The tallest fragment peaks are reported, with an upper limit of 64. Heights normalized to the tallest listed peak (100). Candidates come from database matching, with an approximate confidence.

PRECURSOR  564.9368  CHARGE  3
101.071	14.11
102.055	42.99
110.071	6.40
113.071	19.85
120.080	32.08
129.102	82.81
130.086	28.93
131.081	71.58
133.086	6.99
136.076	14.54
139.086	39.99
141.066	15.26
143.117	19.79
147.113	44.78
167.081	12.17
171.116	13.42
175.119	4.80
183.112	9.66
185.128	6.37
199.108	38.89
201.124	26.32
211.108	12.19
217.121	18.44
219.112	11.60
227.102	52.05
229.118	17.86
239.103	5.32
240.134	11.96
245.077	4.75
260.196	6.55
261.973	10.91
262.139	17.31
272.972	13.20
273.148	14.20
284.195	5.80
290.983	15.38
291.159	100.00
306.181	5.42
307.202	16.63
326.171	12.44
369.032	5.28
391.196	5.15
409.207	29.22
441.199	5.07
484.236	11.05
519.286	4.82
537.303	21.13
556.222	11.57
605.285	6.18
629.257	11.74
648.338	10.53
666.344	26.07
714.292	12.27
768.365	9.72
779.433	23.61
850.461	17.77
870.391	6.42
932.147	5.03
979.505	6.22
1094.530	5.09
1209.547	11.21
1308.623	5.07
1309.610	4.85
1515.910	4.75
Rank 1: [+57.0215]-TPEVDDEALEKFDK
ID confidence: 45%
Alternative assignments: TPE[+57.0215]VDDEALEKFDK 25%; other 30%
Neutral mass: 1691.789 Da
Fragment assignments, assuming the first: 147.113 = y1; 262.139 = y2; 409.207 = y3; 537.303 = y4; 666.344 = y5; 779.433 = y6; 850.461 = y7; 979.505 = y8; 1094.530 = y9; 1209.547 = y10; 605.285 = y10 2+; 1308.623 = y11; 484.236 = b4; 714.292 = b6; 129.102 = y1-H2O; 130.086 = y1-NH3; 391.196 = y3-H2O; 519.286 = y4-H2O; 648.338 = y5-H2O; 131.081 = a1; 326.171 = internal PEV; 441.199 = internal PEVD; 556.222 = internal PEVDD; 102.055 = E immonium; 120.080 = F immonium

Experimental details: Sample species: Homo sapiens. Experimental condition: material: tape-stripped skin stratum corneum; clinical group: normal skin. Peptides were generated by digestion with trypsin. The peptide ions were fragmented by HCD; the mass spectrometer was Q Exactive.